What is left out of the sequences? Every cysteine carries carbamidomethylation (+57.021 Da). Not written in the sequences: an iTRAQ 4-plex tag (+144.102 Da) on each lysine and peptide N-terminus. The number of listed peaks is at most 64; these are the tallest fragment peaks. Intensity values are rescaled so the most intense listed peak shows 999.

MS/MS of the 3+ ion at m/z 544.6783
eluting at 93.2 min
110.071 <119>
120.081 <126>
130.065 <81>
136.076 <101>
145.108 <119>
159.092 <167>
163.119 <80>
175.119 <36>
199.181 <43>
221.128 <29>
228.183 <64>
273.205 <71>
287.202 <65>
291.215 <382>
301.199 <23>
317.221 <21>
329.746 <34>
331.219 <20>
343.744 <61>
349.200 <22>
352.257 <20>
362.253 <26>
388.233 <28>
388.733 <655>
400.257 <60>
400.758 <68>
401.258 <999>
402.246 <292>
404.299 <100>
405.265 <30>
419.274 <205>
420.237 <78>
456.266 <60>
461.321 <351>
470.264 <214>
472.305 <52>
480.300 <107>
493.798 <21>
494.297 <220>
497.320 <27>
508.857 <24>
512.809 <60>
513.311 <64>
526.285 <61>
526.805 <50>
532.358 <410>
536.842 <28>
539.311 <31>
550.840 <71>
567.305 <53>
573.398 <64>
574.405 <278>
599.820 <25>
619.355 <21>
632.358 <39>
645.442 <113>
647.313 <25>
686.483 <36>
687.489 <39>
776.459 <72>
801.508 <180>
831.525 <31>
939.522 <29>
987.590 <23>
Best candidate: KGVLDWLIQK
Confidence: 0.99
Not ruled out: nothing close
Mods: only the fixed ones
Error: -0.3 ppm
Intensity explained: 49%
Bonds covered: 7 of 9
Taxon: Homo sapiens
What each peak is:
145.108	cleaved tag
159.092	imm(W)
273.205	y1-H2O
287.202	b3^2
291.215	y1
343.744	b4^2
401.258	b5^2
402.246	y2-NH3
419.274	y2
494.297	b6^2
532.358	y3
550.840	b7^2
573.398	b3
645.442	y4
686.483	b4
801.508	b5
831.525	y5
987.590	b6

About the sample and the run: Organism: Homo sapiens. Sample details: strain: HCT116; material: cells; health: colorectal cancer; itraq mix: metastatic clone (116, 117) vs non-metastatic parent clone (114, 115). Proteolysis was carried out with trypsin. The mass spectrometer was LTQ Orbitrap Velos.